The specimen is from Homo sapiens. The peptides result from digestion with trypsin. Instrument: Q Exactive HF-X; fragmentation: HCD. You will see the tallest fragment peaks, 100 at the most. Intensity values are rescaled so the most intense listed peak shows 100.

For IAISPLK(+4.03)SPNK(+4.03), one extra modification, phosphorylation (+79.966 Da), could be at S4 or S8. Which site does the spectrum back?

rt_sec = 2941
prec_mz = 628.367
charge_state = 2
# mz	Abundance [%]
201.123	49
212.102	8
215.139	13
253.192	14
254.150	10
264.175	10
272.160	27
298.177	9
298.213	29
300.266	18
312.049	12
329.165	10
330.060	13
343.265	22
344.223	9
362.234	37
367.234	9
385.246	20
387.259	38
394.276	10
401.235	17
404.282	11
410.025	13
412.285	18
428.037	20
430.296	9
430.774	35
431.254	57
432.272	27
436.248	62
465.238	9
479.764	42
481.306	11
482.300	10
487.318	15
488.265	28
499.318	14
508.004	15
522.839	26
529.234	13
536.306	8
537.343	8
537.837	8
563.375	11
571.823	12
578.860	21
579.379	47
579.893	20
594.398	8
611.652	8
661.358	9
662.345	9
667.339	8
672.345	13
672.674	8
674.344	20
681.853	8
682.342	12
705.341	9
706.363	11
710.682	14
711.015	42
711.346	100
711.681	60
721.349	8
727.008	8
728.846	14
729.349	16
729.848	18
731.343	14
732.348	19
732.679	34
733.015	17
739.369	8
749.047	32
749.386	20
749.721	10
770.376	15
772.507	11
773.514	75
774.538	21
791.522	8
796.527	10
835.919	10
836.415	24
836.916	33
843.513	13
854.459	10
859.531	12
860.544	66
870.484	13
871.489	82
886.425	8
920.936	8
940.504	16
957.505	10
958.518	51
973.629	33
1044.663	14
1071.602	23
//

Compatible with b4+ at 385.246, y7++ at 436.248 and y7+ at 871.489: S8. Not compatible: S4. Assigned site S8: IAISPLK(+4.03)S(+79.97)PNK(+4.03).

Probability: 99%
Annotation:
201.123,internal-IS
212.102,internal-PN
254.150,internal-AIS-H2O
272.160,internal-AIS
298.177,internal-ISP
298.213,b3+
343.265,internal-PLK(+4.03)
344.223,y3-H2O+
362.234,y3+
367.234,b4-H2O+
385.246,b4+
387.259,y7-H3PO4++
430.296,internal-SPLK(+4.03)
430.774,y8-H3PO4++
431.254,y4-H3PO4+
436.248,y7++
479.764,y8++
482.300,b5+
487.318,y9-H3PO4++
522.839,y10-H3PO4++
529.234,y4+
536.306,y9++
563.375,y5-H3PO4+
571.823,y10++
579.379,precursor-H3PO4++
661.358,y5+
773.514,y7-H3PO4+
796.527,b8-H3PO4+
854.459,y7-NH3+
860.544,y8-H3PO4+
871.489,y7+
940.504,y8-H2O+
958.518,y8+
973.629,y9-H3PO4+
1044.663,y10-H3PO4+
1071.602,y9+